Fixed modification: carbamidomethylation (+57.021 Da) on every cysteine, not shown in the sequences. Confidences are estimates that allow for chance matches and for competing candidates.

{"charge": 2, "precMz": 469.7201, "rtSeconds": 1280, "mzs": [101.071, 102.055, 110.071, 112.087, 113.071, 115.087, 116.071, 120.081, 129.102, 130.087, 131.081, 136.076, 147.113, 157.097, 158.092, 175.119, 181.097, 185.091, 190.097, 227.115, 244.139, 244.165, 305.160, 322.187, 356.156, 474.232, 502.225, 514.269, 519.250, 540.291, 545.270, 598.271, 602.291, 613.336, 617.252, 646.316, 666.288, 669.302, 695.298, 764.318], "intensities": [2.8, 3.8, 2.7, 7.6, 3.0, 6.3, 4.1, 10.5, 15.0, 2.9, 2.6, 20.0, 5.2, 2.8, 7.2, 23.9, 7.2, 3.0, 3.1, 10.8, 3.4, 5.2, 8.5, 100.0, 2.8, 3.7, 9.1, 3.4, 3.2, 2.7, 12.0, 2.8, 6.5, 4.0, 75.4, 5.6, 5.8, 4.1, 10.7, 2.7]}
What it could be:
  SREEDFR (near certain, 98%)
PTMs: none
Precursor error: +0.3 ppm
Matched intensity: 67%
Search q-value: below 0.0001
Source protein: RNA-binding protein 12B (RBM12B, Q8IXT5)
Position in protein: 798-804
Protein's organism: Homo sapiens
Residues the ladder does not order: S1-R2
Identified fragments: imm. E (102.06) | imm. R-NH3 (112.09) | imm. F (120.08) | y1-NH3 (158.09) | y1 (175.12) | b2-NH3 (227.12) | b2 (244.14) | y2-NH3 (305.16) | y2 (322.19) | b3-NH3 (356.16) | a4 (474.23) | b4 (502.23) | b5 (617.25) | y5 (695.30) | b6 (764.32)

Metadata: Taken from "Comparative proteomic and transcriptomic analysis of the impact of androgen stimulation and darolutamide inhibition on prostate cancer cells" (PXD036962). Species sampled: Homo sapiens. Sample conditions: strain: VCaP; material: prostate cancer cell line. The digesting enzyme was trypsin. Mass spectrometer: Q Exactive Plus. Fragmentation method: HCD.